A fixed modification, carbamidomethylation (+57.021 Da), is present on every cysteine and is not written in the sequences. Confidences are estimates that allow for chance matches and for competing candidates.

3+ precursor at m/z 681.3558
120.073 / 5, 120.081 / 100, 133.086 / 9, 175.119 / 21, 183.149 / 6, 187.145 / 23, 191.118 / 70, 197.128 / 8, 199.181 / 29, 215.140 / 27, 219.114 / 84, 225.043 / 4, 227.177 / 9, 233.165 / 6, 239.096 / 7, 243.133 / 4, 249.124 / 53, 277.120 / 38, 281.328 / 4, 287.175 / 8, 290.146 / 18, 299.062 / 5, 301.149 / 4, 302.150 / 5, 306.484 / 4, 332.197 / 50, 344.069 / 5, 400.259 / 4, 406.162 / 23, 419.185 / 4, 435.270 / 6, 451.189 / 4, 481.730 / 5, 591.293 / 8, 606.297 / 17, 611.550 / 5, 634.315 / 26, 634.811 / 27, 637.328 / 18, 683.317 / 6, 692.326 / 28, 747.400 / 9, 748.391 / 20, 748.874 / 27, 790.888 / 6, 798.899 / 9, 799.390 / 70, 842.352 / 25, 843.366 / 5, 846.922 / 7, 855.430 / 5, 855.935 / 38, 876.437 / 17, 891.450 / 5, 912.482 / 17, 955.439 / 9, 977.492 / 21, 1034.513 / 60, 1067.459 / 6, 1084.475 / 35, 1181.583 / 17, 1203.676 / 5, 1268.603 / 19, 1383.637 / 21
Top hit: AFIITIN[+0.9840]SFGTELSKEDR (confidence 0.50); AFIITLN[+0.9840]SFGTELSKEDR (confidence 0.50)
These differ only by I and L, which have the same mass.
Ions assigned under the best match:
175.12  y1 +R
290.15  y2 +D
419.19  y3 +E
634.32  y5 +SK
747.40  y6 +L
876.44  y7 +E
977.49  y8 +T
1034.51  y9 +G
1181.58  y10 +F
591.29  y10^2
1268.60  y11 +S
634.81  y11^2
1383.64  y12 +N[+0.9840]
692.33  y12^2
748.87  y13^2 +I
799.39  y14^2 +T
855.94  y15^2 +I
912.48  y16^2 +I
219.11  b2 +AF
332.20  b3 +I
683.32  y12-H2O^2
846.92  y15-H2O^2
191.12  a2
187.15  int. IT-CO
197.13  int. IT-H2O
199.18  int. II-CO
215.14  int. IT
227.18  int. II
243.13  int. EL
120.08  imm. F

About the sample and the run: Sample: Homo sapiens. Proteins were digested with trypsin. Fragmentation by HCD.